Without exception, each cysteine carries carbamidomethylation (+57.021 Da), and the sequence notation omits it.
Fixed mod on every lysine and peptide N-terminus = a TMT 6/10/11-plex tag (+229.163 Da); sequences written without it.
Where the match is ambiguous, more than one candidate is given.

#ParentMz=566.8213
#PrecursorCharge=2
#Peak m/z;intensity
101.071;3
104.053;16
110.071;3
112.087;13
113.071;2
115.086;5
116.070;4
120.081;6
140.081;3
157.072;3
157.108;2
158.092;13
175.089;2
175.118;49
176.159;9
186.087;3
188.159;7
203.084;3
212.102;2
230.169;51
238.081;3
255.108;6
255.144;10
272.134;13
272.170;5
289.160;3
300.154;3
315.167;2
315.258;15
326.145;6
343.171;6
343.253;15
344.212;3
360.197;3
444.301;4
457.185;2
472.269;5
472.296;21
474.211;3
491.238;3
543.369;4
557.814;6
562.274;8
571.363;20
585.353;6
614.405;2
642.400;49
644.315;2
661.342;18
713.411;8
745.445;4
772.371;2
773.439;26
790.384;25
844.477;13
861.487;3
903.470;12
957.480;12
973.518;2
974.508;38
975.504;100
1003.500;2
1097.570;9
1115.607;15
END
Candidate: IEVAMANR
Confidence: high
PTMs: only the fixed ones; Theoretical neutral mass: 1131.6273 Da; Precursor error: +0.6 ppm; Intensity explained: 58%; Backbone bonds with an ion: 7 of 7; Source protein: Glutaminyl-peptide cyclotransferase (NEMVEDRAFT_v1g12286, A7SRT3); Position in protein: 208-215; Species: Nematostella vectensis; Precursor neutral mass: 1131.628 Da; Residues whose order the peaks leave open: none
Peak assignments:
230.169,whole tag
642.400,b4
175.118,y1
773.439,b5
790.384,y7
472.296,b2
571.363,b3
661.342,y6
104.053,immonium M
343.253,b1
315.258,a1
844.477,b6
272.134,y2-17
112.087,immonium R-17
158.092,y1-17
562.274,y5
557.814,precursor-18^2
343.171,y3-17
543.369,a3
444.301,a2
745.445,a5
491.238,y4
203.084,int. AM
360.197,y3
186.087,int. AN
300.154,int. EVA
474.211,y4-17
289.160,y2
772.371,y7-18
614.405,a4
175.089,int. AM-28
157.108,y1-18
644.315,y6-17

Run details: This sample is of Nematostella vectensis origin. The sample: material: decellularized mesoglea (extracellular matrix). Peptides were produced with trypsin as the protease. Analysis was carried out on Q Exactive.